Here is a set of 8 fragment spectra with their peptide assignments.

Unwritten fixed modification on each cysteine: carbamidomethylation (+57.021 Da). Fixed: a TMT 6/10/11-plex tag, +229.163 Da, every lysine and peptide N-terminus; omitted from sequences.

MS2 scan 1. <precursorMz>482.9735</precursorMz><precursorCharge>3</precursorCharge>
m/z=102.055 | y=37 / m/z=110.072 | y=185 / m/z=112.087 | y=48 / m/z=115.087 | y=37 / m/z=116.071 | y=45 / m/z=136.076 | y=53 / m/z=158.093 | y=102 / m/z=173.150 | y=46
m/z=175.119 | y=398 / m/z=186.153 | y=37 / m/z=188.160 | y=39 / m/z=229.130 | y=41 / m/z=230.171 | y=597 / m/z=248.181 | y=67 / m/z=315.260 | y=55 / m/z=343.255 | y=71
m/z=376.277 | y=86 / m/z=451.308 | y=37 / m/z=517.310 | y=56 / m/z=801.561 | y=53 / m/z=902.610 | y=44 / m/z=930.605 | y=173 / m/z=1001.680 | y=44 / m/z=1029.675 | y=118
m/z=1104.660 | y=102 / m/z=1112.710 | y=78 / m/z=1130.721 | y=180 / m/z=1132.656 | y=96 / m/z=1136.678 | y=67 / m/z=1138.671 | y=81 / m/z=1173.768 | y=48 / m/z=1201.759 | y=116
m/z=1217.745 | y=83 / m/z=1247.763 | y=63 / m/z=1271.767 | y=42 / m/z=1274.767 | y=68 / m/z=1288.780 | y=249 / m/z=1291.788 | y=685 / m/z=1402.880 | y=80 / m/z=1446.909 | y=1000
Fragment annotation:
175.119  y1
517.310  y5
1104.660  y8
343.255  b1
801.561  b3
930.605  b4
1029.675  b5
1130.721  b6
1201.759  b7
158.093  y1-NH3
229.130  y2-NH3
1112.710  b6-H2O
315.260  a1
902.610  a4
1001.680  a5
1173.768  a7
1446.909  precursor
102.055  immonium E
112.087  immonium R-NH3
230.171  whole tag
Peptide: LTKEVTAAR (very strong)
Theoretical neutral mass: 1445.8972 Da | Bond coverage: 7 of 8 | Source protein: Pre-mRNA-processing factor 19 (PRPF19, Q9UMS4) | Residues: 120-128 | Order not fixed by the main ion series: T2-K3

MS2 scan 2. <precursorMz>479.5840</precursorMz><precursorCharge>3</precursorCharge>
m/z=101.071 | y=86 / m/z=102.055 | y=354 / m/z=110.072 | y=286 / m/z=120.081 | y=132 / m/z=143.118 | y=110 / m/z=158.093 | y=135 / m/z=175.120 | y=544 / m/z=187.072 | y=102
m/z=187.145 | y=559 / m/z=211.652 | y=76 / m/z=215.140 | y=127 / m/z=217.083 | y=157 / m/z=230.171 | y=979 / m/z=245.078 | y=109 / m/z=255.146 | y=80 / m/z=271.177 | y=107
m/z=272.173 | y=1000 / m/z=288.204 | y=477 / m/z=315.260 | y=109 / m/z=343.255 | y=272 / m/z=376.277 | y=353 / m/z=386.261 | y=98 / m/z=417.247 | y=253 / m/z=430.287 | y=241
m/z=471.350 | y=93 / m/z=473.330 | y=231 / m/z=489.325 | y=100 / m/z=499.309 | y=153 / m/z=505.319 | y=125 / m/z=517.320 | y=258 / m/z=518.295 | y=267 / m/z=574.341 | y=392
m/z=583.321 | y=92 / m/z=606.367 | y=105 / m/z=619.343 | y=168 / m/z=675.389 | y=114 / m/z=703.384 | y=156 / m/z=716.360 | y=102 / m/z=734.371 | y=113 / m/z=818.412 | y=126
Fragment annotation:
175.120  y1
288.204  y2
417.247  y3
518.295  y4
619.343  y5
734.371  y6
343.255  b1
430.287  b2
517.320  b3
574.341  b4
703.384  b5
818.412  b6
158.093  y1-NH3
271.177  y2-NH3
716.360  y6-H2O
499.309  b3-H2O
315.260  a1
489.325  a3
675.389  a5
187.072  internal-GE
217.083  internal-DT
245.078  internal-ED
102.055  immonium E
230.171  whole tag
Peptide: LSSGEDTTELR (very strong)
Theoretical neutral mass: 1435.7357 Da | Bond coverage: 10 of 10 | Source protein: RNA-binding protein 27 (RBM27, Q9P2N5) | Residues: 913-923 | Order not fixed by the main ion series: none

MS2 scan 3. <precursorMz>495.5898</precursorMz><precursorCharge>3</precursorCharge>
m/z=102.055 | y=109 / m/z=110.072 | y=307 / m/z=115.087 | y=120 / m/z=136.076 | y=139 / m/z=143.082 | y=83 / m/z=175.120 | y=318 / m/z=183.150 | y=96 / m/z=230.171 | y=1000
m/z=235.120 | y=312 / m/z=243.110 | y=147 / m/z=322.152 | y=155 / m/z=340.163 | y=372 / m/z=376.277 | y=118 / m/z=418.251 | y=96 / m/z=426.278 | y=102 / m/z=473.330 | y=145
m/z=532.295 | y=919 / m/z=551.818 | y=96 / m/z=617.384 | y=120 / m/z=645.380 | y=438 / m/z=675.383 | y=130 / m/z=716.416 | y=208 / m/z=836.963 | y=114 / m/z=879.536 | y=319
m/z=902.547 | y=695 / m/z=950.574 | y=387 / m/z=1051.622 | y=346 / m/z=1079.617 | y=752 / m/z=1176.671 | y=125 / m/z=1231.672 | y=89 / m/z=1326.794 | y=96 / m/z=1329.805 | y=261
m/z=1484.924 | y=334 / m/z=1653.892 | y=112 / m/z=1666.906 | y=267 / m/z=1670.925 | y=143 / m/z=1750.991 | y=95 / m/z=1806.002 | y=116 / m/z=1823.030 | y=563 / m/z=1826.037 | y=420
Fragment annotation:
243.110  y2
340.163  y3
418.251  b2
532.295  b3
645.380  b4
716.416  b5
322.152  y3-H2O
617.384  a4
102.055  immonium E
110.072  immonium H
230.171  whole tag
Peptide: STNIAAAASEPHS (very strong)
Theoretical neutral mass: 1483.7470 Da | Bond coverage: 6 of 12 | Source protein: 5'-deoxynucleotidase HDDC2 (HDDC2, Q7Z4H3) | Residues: 192-204 | Order not fixed by the main ion series: S1-T2, A6-E10, H12-S13

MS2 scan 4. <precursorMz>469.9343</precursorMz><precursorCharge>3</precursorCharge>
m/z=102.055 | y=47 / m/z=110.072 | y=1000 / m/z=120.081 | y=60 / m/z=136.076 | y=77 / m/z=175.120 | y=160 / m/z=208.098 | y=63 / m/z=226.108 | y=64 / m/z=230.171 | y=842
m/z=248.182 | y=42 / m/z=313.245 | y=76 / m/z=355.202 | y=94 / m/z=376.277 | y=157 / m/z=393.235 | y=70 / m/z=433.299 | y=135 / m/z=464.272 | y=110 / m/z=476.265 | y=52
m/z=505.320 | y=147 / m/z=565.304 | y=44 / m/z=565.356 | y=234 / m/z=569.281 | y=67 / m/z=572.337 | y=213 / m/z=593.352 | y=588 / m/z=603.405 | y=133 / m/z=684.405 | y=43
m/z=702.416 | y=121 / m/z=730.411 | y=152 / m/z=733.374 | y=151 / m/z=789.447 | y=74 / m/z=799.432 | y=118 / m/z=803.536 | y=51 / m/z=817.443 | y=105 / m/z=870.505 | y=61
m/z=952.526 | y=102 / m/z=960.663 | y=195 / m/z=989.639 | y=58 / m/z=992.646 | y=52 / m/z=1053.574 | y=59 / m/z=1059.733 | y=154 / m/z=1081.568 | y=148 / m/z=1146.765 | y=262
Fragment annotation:
376.277  y1
505.320  y2
393.235  b1
464.272  b2
733.374  b5
102.055  immonium E
136.076  immonium Y
230.171  whole tag
Peptide: YAPGDAVEK (strong)
Theoretical neutral mass: 1406.7811 Da | Bond coverage: 5 of 8 | Source protein: RNA cytidine acetyltransferase (NAT10, Q9H0A0) | Residues: 471-479 | Order not fixed by the main ion series: P3-D5, A6-V7

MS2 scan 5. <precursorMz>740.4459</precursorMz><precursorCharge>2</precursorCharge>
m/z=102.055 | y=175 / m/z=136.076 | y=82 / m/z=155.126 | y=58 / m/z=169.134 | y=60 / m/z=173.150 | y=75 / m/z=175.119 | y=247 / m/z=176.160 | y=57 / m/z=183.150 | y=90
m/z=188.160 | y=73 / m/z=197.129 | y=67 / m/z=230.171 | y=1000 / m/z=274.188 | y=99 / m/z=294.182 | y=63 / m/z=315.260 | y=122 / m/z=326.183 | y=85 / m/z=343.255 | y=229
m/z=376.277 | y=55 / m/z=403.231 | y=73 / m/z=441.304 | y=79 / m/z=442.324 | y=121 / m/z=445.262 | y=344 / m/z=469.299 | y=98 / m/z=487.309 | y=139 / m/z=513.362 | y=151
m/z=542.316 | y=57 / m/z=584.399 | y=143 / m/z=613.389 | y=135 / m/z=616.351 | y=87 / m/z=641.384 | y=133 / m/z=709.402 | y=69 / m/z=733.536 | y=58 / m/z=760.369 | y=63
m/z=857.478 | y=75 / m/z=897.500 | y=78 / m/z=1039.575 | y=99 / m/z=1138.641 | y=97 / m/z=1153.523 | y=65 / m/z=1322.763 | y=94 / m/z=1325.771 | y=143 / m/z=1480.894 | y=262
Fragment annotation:
175.119  y1
343.255  b1
442.324  b2
513.362  b3
584.399  b4
326.183  y3-NH3
315.260  a1
230.171  whole tag
Peptide: LVAAPVATANPAR (strong)
Theoretical neutral mass: 1478.8772 Da | Bond coverage: 5 of 12 | Source protein: Ribitol 5-phosphate transferase FKRP (FKRP, Q9H9S5) | Residues: 155-167 | Order not fixed by the main ion series: P5-A12

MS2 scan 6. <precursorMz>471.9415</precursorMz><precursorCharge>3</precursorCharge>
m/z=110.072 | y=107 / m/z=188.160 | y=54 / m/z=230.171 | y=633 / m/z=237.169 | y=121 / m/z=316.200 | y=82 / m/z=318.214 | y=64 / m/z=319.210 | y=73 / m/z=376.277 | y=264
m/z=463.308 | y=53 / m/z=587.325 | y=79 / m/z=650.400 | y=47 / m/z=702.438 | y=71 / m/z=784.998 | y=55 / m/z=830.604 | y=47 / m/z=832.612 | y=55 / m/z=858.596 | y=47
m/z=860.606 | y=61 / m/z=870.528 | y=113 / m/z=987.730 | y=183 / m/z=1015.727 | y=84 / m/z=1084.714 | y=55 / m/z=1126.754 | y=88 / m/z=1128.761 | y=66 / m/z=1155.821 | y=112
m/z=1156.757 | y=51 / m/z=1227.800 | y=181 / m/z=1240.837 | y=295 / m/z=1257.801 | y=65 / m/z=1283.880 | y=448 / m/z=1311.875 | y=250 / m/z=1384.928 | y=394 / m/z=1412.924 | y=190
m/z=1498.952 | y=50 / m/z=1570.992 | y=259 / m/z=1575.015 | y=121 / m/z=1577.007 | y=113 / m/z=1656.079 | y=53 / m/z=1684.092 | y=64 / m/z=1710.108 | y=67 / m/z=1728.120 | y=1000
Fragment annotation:
376.277  y1
463.308  y2
587.325  b3
110.072  immonium H
230.171  whole tag
Peptide: ELDHNISK (strong)
Theoretical neutral mass: 1412.8029 Da | Bond coverage: 3 of 7 | Source protein: Structural maintenance of chromosomes protein 2 (SMC2, O95347) | Residues: 912-919 | Order not fixed by the main ion series: E1-D3, H4-I6

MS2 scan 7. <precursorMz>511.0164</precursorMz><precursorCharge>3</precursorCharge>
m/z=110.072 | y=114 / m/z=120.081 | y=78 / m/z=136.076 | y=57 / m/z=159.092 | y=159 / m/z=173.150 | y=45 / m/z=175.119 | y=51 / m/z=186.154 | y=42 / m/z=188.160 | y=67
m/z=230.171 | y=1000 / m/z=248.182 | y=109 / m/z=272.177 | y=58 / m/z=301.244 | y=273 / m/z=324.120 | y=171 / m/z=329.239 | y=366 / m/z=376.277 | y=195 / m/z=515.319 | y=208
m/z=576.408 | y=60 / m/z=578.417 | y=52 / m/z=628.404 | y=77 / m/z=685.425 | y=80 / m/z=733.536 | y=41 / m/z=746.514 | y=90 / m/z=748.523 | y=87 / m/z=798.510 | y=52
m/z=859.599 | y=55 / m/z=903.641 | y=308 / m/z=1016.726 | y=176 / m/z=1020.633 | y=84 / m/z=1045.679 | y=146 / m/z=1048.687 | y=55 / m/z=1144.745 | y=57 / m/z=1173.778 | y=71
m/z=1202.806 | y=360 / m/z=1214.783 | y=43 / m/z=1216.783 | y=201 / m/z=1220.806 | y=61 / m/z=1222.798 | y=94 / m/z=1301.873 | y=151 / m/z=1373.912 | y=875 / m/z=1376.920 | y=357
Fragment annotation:
376.277  y1
733.536  y2
903.641  y4
1016.726  y5
1202.806  y6
329.239  b1
515.319  b2
628.404  b3
685.425  b4
798.510  b5
301.244  a1
159.092  immonium W
230.171  whole tag
Peptide: VWIGIKK (very strong)
Theoretical neutral mass: 1530.0266 Da | Bond coverage: 6 of 6 | Source protein: Vesicle-fusing ATPase (NSF, P46459) | Residues: 703-709 | Order not fixed by the main ion series: none

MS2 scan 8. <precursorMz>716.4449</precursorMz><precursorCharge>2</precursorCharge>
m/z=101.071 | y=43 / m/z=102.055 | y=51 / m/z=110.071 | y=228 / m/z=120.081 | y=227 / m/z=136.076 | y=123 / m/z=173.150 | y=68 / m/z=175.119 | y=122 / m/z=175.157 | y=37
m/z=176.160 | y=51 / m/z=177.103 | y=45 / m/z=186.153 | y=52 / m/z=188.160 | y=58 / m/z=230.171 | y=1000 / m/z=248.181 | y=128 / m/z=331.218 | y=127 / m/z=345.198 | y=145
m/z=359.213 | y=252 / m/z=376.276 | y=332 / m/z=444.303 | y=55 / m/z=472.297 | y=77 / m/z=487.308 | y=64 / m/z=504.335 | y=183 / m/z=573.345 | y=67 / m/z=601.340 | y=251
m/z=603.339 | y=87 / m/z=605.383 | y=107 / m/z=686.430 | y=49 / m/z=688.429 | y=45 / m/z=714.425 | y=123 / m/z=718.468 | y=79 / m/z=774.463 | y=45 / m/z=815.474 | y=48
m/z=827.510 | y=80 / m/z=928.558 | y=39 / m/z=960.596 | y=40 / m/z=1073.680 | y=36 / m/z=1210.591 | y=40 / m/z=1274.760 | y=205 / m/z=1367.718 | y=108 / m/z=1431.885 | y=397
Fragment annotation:
376.276  y1
504.335  y2
605.383  y3
718.468  y4
960.596  y6
1073.680  y7
359.213  b1
472.297  b2
601.340  b3
714.425  b4
827.510  b5
928.558  b6
487.308  y2-NH3
331.218  a1
444.303  a2
573.345  a3
686.430  a4
1431.885  precursor
101.071  immonium Q
102.055  immonium E
230.171  whole tag
Peptide: EIEILTQK (very strong)
Theoretical neutral mass: 1430.8750 Da | Bond coverage: 7 of 7 | Source protein: Golgin subfamily A member 4 (GOLGA4, Q13439) | Residues: 923-930 | Order not fixed by the main ion series: none

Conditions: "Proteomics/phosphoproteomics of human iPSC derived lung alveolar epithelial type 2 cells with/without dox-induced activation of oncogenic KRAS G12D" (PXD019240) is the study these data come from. The sample comes from Homo sapiens. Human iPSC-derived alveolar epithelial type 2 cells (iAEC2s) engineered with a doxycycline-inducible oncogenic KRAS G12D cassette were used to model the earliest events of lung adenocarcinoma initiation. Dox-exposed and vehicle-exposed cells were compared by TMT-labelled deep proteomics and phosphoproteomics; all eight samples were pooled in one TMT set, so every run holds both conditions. The protease used was trypsin. These spectra were measured on Q Exactive HF-X. Fragment peaks have been charge-reduced to 1+ wherever their charge could be determined.